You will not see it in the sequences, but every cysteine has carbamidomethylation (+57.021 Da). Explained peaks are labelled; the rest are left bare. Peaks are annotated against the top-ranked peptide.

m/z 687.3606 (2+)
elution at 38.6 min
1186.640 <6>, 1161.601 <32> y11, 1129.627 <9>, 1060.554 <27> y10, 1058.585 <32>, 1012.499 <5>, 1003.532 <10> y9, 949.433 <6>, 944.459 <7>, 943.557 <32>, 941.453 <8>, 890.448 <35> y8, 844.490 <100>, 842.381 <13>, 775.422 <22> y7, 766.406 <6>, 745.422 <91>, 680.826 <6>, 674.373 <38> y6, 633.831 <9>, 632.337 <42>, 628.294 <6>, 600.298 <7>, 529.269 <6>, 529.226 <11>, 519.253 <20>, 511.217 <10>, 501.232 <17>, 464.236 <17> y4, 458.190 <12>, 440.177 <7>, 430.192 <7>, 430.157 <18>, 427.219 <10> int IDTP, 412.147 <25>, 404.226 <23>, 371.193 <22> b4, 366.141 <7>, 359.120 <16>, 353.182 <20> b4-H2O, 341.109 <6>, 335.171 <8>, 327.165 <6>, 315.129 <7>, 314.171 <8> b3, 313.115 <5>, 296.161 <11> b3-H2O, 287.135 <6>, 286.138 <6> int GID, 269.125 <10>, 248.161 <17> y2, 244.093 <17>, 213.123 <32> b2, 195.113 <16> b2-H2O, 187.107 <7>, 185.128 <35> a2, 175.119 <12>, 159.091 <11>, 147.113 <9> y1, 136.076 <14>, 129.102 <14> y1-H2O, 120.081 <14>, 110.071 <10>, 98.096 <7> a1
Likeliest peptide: [+26.0157]-VSTGIDTPITDTK
ID confidence: 0.85
Error: -1.4 ppm
Share of listed intensity explained: 36%
Observed mass: 1372.707 Da
Order taken from the database: V1-S2, P8-I9, T10-D11

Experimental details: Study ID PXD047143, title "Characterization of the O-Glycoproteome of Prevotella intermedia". The sample originates from Prevotella intermedia ATCC 25611 = DSM 20706. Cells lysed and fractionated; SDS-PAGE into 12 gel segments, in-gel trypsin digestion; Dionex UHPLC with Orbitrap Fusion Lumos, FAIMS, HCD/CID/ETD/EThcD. Conditions of this sample: strain: ATCC 25611. Digestion was done with trypsin. The instrument used was Orbitrap Fusion Lumos.